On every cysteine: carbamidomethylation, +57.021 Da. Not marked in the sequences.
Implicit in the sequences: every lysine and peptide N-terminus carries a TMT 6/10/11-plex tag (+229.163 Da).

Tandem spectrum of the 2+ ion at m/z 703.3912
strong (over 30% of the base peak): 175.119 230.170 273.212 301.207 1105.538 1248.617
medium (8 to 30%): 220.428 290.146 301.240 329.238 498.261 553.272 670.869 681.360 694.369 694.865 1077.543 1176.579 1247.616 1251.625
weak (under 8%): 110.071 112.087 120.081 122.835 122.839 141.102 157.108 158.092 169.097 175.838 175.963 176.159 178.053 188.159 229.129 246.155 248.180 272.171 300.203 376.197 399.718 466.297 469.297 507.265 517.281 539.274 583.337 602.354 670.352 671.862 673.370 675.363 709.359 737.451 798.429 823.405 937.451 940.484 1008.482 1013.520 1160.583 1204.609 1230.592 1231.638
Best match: VHGITIHEDR
How sure: near certain
Calculated monoisotopic mass: 1404.7677 Da
Precursor error: +0.1 ppm
Matched intensity: 30%
Bonds covered: 5 of 9
Stretches of unproven order: G3-T5, I6-E8
Annotation: [(110.07, "Imm-H"), (112.09, "Imm-R-NH3"), (157.11, "y1-H2O+"), (158.09, "y1-NH3+"), (175.12, "y1+"), (230.17, "whole tag"), (290.15, "y2+"), (301.24, "a1+"), (329.24, "b1+"), (466.30, "b2+"), (539.27, "y9++"), (737.45, "b5+"), (940.48, "y8+"), (1077.54, "y9+")]
Likely interfering peptide: APANNTNTFAR/2 at m/z 703.37, with y2+ 246.16, b3+ 469.30, b4+ 583.34, y6+ 709.36, b6+ 798.43, y7+ 823.41, y8+ 937.45, y9+ 1008.48, b8+ 1013.52, y10+ 1105.54, b9+ 1160.58

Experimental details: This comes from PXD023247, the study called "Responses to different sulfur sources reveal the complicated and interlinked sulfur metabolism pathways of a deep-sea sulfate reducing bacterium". Sample species: Oceanidesulfovibrio marinus. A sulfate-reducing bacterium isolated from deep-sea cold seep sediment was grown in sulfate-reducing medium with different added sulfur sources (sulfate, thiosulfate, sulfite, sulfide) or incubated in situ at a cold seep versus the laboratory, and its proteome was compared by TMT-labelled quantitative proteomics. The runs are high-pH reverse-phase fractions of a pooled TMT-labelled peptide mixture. Sample conditions: run type: fraction series; strain: CS1; material: cells. Protease: trypsin. Instrument: Q Exactive Plus, HCD.